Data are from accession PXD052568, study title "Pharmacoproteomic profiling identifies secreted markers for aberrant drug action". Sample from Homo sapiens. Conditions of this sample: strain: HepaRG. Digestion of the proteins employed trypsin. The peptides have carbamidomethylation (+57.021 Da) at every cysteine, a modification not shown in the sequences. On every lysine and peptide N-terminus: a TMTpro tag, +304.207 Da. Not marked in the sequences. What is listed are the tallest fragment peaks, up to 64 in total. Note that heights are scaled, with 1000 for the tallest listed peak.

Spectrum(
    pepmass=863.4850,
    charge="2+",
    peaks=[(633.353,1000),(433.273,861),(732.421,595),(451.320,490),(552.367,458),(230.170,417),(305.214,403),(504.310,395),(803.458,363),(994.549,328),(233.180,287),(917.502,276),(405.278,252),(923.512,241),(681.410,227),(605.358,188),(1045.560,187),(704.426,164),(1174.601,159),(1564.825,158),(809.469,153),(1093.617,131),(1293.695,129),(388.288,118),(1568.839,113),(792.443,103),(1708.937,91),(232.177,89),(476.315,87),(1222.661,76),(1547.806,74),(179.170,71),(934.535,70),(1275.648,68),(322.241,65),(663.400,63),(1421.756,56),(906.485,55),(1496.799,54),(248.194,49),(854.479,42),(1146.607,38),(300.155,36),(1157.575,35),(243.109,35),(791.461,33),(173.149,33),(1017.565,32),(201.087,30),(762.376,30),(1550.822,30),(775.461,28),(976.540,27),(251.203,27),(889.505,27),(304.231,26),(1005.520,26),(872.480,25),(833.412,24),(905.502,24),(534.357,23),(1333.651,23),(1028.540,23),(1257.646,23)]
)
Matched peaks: 451.32 y1 +K | 552.37 y2 +T | 681.41 y3 +E | 809.47 y4 +Q | 923.51 y5 +N | 994.55 y6 +A | 1093.62 y7 +V | 1222.66 y8 +E | 1293.70 y9 +A | 433.27 b1 +Q | 504.31 b2 +A | 633.35 b3 +E | 732.42 b4 +V | 803.46 b5 +A | 917.50 b6 +N | 1045.56 b7 +Q | 1174.60 b8 +E | 1275.65 b9 +T | 534.36 y2-H2O | 663.40 y3-H2O | 791.46 y4-H2O | 792.44 y4-NH3 | 905.50 y5-H2O | 906.49 y5-NH3 | 976.54 y6-H2O | 1028.54 b7-NH3 | 1157.58 b8-NH3 | 1257.65 b9-H2O | 405.28 a1 | 476.32 a2 | 605.36 a3 | 704.43 a4 | 775.46 a5 | 889.51 a6 | 1017.57 a7 | 1146.61 a8 | 854.48 prec-H2O^2 | 201.09 internal AE | 243.11 internal NQ | 300.16 internal AEV | 305.21 cleaved tag
Suggested sequence: QAEVANQETK (high, 99%)
Monoisotopic mass: 1724.9554 Da
Precursor mass error: +0.0 ppm
Explained intensity: 80%
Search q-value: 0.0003
Protein match: Non-histone chromosomal protein HMG-14 (HMGN1, P05114)
Location: 62-71
Species: Homo sapiens
Neutral mass: 1724.955 Da